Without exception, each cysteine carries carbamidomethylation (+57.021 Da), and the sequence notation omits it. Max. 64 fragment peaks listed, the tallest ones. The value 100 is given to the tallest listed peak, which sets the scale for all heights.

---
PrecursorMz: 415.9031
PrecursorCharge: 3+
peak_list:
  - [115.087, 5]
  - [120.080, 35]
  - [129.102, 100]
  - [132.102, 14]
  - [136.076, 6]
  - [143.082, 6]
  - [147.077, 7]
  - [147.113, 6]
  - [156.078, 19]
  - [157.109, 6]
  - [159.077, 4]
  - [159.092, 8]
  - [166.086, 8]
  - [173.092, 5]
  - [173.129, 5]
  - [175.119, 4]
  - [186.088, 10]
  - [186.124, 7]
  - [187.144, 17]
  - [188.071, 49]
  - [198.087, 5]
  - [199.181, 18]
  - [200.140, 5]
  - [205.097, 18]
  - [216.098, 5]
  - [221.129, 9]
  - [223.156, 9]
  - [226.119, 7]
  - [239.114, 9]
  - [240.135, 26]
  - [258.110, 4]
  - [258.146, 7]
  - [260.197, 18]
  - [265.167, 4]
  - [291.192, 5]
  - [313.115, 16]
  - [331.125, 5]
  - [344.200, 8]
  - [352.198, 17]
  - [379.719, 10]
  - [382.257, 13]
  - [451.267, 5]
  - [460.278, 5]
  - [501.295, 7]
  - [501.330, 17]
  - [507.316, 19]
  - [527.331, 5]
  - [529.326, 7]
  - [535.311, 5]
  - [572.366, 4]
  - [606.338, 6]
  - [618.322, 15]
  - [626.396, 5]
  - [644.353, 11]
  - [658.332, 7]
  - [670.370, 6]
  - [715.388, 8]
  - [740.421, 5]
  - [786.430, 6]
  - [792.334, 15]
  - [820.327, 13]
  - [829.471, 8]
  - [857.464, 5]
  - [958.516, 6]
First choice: RPKFDAAAEKL
Conf.: 99%
Mods: none
Molecular formula: C56H92N16O16
Mass error: -0.2 ppm
Matched intensity: 21%
Bonds covered: 8 of 10
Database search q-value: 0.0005
From protein: Guanyl-specific ribonuclease pgl-1 (pgl-1, Q9TZQ3)
Peak annotations: 120.080: immonium F; 132.102: y1; 260.197: y2; 265.167: b4++; 382.257: b3; 460.278: y4; 501.330: a4; 529.326: b4; 644.353: b5; 715.388: b6; 786.430: b7; 829.471: a8; 857.464: b8

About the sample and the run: The origin of the sample is Caenorhabditis elegans. Recorded for this sample: strain: syp-4::ha(ie29); gfp::cosa-1(meIs8); genotype: HA-tagged SYP-4, GFP-tagged COSA-1; material: meiotic nuclei from germline; time: young adult (48 hours after L1); medium: peptone-enriched nematode growth medium with E. coli OP50; treatment: bait: anti-HA antibody (SYP-4::HA); extract: anti-HA immunoprecipitation, in-gel digestion. Digestion was done with chymotrypsin.